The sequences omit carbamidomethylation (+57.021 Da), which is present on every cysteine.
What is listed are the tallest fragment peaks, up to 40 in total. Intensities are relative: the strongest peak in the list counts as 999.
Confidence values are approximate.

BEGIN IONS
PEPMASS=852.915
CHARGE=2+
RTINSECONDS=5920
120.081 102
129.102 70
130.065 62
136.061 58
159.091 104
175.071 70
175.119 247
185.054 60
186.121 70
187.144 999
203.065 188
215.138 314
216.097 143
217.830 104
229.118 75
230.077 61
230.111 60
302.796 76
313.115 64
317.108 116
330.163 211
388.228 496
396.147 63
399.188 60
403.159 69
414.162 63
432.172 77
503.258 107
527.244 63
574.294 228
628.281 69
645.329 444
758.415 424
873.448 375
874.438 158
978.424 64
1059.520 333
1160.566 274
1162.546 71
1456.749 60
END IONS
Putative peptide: TLDSQTWDIAADNVR (99%)
Formula: C72H113N21O27; Theoretical neutral mass: 1703.8115 Da; Cleavages seen: 11 of 14; Protein's organism: Proteus mirabilis; Precursor neutral mass: 1703.815 Da
Identified fragments: 187.144: a2 | 388.228: y3 | 645.329: y6 | 758.415: y7 | 873.448: y8 | 1059.520: y9 | 215.138: b2 | 1160.566: y10 | 175.119: y1 | 574.294: y5 | 330.163: b3 | 203.065: int(DS) | 216.097: int(SQ) | 503.258: y4 | 159.091: imm W | 432.172: int(DSQT) | 229.118: int(LD) | 175.071: int(DS-CO) | 403.159: int(TWD) | 527.244: b5-H2O | 230.077: int(DN) | 399.188: b4-H2O | 230.111: int(QT) | 185.054: int(DS-H2O)

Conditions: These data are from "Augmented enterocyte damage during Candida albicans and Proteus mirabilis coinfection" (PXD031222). The study's record names Candida albicans and Proteus mirabilis HI4320. Conditions of this sample: strain: HI4320; medium: KBM cell culture medium; treatment: none (unconditioned medium); time: 5 h. enzyme=trypsin. Acquired on Q Exactive HF.